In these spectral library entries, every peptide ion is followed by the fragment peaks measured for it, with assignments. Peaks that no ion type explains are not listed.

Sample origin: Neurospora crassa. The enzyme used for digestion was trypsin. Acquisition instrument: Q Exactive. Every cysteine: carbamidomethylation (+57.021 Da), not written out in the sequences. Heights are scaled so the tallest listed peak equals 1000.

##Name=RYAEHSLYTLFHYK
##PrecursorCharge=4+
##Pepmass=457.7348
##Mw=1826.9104
#mass, intensity, assignment
110.072, 541, Imm-H
120.081, 487, Imm-F
129.103, 550, y1-H2O
130.087, 415, y1-NH3
136.076, 670, Imm-Y
147.113, 1000, y1
173.129, 748, internal SL-CO
183.113, 57, internal SL-H2O
201.124, 370, internal SL
273.135, 40, internal HY-CO
285.135, 137, internal FH
292.166, 47, y2-H2O
301.130, 106, internal HY
310.176, 264, y2
329.159, 148, b5(2+)
363.670, 214, b6-H2O(2+)
372.676, 307, b6(2+)
391.209, 40, b3
398.219, 45, internal LFH
420.214, 124, b7-H2O(2+)
447.235, 80, y3
448.199, 50, internal FHY
492.259, 68, a4
520.251, 186, b4
552.264, 76, b9-H2O(2+)
594.304, 64, y4
657.305, 41, b5
710.361, 62, y11-H2O(2+)
744.336, 50, b6
Chance of being right: 99%

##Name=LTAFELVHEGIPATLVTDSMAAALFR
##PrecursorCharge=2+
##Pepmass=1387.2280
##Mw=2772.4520
#mass, intensity, assignment
110.072, 324, Imm-H
120.081, 270, Imm-F
175.118, 281, y1
197.129, 214, b2-H2O
215.139, 54, b2
219.113, 163, internal AF
237.135, 93, internal VH
249.098, 59, internal HE-H2O
267.109, 365, internal HE
268.168, 279, b3-H2O
277.118, 231, internal FE
286.177, 59, b3
302.151, 55, internal TAF-H2O
306.119, 95, internal HEG-H2O
320.161, 84, internal TAF
324.131, 319, internal HEG
348.155, 197, internal AFE
366.176, 77, internal VHE
390.201, 261, internal FEL
405.249, 81, a4
433.246, 67, b4
437.212, 303, internal HEGI
449.202, 180, internal TAFE
479.261, 60, internal ELVH
534.292, 62, a5
544.279, 293, b5-H2O
560.309, 61, y5-NH3
562.287, 310, b5
657.363, 205, b6-H2O
675.370, 181, b6
774.431, 84, b7
866.458, 749, y8
911.482, 165, b8
1000.512, 59, y19(2+)
1012.541, 58, a9
1040.528, 154, b9
1041.548, 63, y20-NH3(2+)
1082.524, 164, y10
1097.566, 337, b10
1210.632, 217, b11
1378.722, 70, b13
1563.826, 1000, y15
1733.943, 292, y17
2000.007, 57, y19
Chance of being right: 99%

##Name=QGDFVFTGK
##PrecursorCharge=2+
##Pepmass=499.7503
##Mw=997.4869
#mass, intensity, assignment
101.072, 44, a1
120.081, 1000, Imm-F
129.103, 193, y1-H2O
130.087, 80, y1-NH3
147.113, 118, y1
158.093, 40, a2
168.077, 34, b2-H2O
169.061, 39, b2-NH3
186.088, 27, b2
186.124, 65, y2-H2O
187.109, 24, y2-NH3
204.135, 250, y2
219.149, 229, internal FV-CO
221.129, 28, internal FT-CO
247.144, 31, internal FV
249.124, 28, internal FT
283.105, 59, b3-H2O
284.088, 54, b3-NH3
305.182, 218, y3
430.174, 81, b4-H2O
431.162, 35, b4-NH3
434.241, 56, y4-H2O
452.251, 171, y4
490.748, 48, parent-H2O(2+)
529.243, 118, b5-H2O
551.321, 71, y5
676.314, 41, b6-H2O
698.381, 13, y6
Chance of being right: 99%